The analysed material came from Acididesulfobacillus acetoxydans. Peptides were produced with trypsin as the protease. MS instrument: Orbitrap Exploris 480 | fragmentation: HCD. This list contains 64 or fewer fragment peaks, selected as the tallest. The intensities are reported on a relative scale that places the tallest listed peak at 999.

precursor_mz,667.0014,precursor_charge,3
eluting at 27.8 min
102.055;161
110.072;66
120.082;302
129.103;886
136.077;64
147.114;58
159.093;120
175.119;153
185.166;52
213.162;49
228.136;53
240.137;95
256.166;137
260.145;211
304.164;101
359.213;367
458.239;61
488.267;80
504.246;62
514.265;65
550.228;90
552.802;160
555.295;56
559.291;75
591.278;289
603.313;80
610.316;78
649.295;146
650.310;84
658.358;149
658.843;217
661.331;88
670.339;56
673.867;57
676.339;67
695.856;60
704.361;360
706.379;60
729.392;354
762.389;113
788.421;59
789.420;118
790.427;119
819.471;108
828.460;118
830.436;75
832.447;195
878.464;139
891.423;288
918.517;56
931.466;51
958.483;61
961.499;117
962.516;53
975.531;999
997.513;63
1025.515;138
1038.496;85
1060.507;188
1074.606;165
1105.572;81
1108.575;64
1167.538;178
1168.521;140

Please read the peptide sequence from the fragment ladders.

Neutral mass 1997.982 Da (precursor m/z 667.0014, 3+).

For the y series, read from the C-terminus and start from water plus a proton (19.018):
y1 175.119: +156.101 = R
y2 304.164: +129.045 = E
y4 504.246: +200.082 = a gap that may be A + E (this step gives no order)
y5 591.278: +87.032 = S
y6 704.361: +113.083 = L/I
y7 832.447: +128.086 = K
y8 961.499: +129.052 = E
y9 1108.575: +147.076 = F
The gap from the last y ion to the whole peptide (MH+) is 890.41, which corresponds to residues left unassigned

The b-ion series, read from the N-terminus, with a start of 1.007 (one proton):
b 550.228: +549.221 = residues left unassigned
b 649.295: +99.067 = V
b 762.389: +113.094 = L/I
b 891.423: +129.034 = E
b 1038.496: +147.073 = F
b 1167.538: +129.042 = E

Together the steps give {549.221}VLEFEKLS{200.082}ER, with each open stretch written as its mass. Mass does not tell L from I, so L stands for either.

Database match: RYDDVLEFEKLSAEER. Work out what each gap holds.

RYDD weighs 549.218, for the gap of 549.221.
AE weighs 200.080, for the gap of 200.082.
Its calculated mass is 1997.969 Da, and the precursor gives 1997.982.

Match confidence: high
Matched peaks:
ion	m/z
y6	704.361
F immonium	120.082
y5	591.278
b7	891.423
y7	832.447
b9	1167.538
E immonium	102.055
y1	175.119
b5	649.295
y8	961.499
b6	762.389
y2	304.164
b4	550.228
precursor-NH3+++	661.331
b8	1038.496
y10-H2O++	610.316
Y immonium	136.077
y9	1108.575
y4	504.246
b11-H2O++	695.856